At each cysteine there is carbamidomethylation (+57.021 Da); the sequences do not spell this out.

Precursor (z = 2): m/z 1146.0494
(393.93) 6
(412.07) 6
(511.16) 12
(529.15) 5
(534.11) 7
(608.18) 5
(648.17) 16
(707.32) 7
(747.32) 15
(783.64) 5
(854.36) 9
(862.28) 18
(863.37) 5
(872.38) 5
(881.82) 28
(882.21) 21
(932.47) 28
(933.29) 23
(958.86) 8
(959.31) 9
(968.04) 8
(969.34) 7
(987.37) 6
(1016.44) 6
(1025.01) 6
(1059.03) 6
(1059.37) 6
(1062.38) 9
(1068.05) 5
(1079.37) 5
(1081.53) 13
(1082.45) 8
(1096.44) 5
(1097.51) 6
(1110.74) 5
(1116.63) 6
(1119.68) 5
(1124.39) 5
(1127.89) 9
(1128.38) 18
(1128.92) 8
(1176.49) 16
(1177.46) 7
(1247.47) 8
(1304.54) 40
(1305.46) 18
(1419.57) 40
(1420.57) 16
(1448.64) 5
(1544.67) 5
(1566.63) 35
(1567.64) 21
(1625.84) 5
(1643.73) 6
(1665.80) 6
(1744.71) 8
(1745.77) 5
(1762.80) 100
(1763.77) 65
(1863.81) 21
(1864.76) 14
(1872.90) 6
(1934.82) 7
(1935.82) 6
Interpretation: GVSIATPVFDGANEADVNDMLR
Posterior probability: 99%
Formula: C97H155N27O35S
Calculated mass: 2290.0900 Da
Matched intensity: 78%
Order taken from the database: G1-V2, S3-I4, E14-A15, M20-R22
Fragment ions:
  511.16 b6-H2O
  529.15 b6
  534.11 y4
  608.18 b7-H2O
  648.17 y5
  707.32 b8-H2O
  747.32 y6
  854.36 b9-H2O
  862.28 y7
  863.37 y7 13C
  872.38 b9
  881.82 y16^2+
  932.47 y17^2+
  958.86 y18-H2O^2+
  968.04 y18^2+
  969.34 b10-H2O
  987.37 b10
  1062.38 y9
  1068.05 y20^2+
  1097.51 b12-H2O
  1176.49 y10
  1177.46 y10 13C
  1247.47 y11
  1304.54 y12
  1305.46 y12 13C
  1419.57 y13
  1420.57 y13 13C
  1544.67 b16
  1566.63 y14
  1567.64 y14 13C
  1625.84 b17-H2O
  1643.73 b17
  1665.80 y15
  1744.71 y16-H2O
  1762.80 y16
  1763.77 y16 13C
  1863.81 y17
  1864.76 y17 13C
  1872.90 b19
  1934.82 y18
  1935.82 y18 13C

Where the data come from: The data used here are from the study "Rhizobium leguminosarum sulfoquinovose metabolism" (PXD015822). Derived from Rhizobium cf. leguminosarum. Experimental condition: material: whole cell lysate; treatment: sulfoquinovose. Proteolysis: trypsin. Acquired on LTQ Orbitrap Elite with CID. The fragment scans are low resolution (about ±0.5 m/z).